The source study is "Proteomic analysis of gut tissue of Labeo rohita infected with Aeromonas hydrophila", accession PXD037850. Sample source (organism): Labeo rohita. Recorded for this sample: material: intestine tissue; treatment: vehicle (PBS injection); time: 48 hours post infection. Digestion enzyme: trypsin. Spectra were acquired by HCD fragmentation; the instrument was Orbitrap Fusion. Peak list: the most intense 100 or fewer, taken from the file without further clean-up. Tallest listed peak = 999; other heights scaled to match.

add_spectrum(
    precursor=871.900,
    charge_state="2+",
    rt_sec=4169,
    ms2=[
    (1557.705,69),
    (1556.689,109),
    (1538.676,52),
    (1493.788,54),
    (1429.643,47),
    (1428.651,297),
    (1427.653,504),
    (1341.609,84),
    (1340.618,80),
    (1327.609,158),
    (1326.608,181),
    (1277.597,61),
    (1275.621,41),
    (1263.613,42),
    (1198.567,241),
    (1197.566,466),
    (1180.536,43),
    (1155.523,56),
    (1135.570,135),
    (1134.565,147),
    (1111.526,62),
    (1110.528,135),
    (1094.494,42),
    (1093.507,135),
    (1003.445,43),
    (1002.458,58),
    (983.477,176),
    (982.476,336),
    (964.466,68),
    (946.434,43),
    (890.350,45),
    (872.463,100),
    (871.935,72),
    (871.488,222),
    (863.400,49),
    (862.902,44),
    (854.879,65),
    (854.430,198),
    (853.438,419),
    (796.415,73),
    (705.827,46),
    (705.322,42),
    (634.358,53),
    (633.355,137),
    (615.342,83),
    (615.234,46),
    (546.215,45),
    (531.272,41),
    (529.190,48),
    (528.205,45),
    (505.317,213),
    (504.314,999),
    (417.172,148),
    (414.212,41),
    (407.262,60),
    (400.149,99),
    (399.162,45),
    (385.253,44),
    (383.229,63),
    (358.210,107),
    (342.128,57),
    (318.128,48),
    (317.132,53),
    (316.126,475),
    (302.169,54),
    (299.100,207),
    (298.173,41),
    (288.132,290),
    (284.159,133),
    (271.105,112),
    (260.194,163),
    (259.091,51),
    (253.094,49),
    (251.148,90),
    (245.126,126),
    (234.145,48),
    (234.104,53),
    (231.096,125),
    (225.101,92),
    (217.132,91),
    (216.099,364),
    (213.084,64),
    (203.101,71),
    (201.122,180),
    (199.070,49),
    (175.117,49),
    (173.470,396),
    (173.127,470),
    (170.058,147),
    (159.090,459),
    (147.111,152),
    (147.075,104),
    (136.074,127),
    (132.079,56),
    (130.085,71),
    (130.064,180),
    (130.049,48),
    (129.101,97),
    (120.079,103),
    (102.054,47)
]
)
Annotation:
147.11: y1+ +K
260.19: y2+ +L
407.26: y3+ +F
504.31: y4+ +P
633.36: y5+ +E
796.42: y6+ +Y
853.44: y7+ +G
982.48: y8+ +E
1110.53: y9+ +Q
1197.57: y10+ +S
1326.61: y11+ +E
1427.65: y12+ +T
1556.69: y13+ +E
316.13: b2+ +WE
417.17: b3+ +T
546.22: b4+ +E
890.35: b7+ +SQE
129.10: y1-H2O+
130.09: y1-NH3+
615.34: y5-H2O+
964.47: y8-H2O+
1093.51: y9-NH3+
1180.54: y10-NH3+
705.32: y12-H2O++
1538.68: y13-H2O+
399.16: b3-H2O+
528.21: b4-H2O+
615.23: b5-H2O+
288.13: a2+
203.10: int. ET-CO
213.08: int. ET-H2O
217.13: int. PF-CO
231.10: int. ET
245.13: int. PF
318.13: int. TES
358.21: int. PFL
102.05: immonium E
120.08: immonium F
136.07: immonium Y
159.09: immonium W
317.13: b2+ M+1
505.32: y4+ M+1
634.36: y5+ M+1
705.83: y12-H2O++ M+1
983.48: y8+ M+1
1111.53: y9+ M+1
1198.57: y10+ M+1
1327.61: y11+ M+1
1428.65: y12+ M+1
1429.64: y12+ M+2
1557.71: y13+ M+1
Interpretation: WETESQEGYEPFLK [0.99]
Intensity explained: 62%
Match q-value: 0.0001
From protein: Gastrotropin-like protein (ROHU_003058, A0A498LG54)
Species: Labeo rohita
Precursor neutral mass: 1741.785 Da
Residues the ladder does not order: none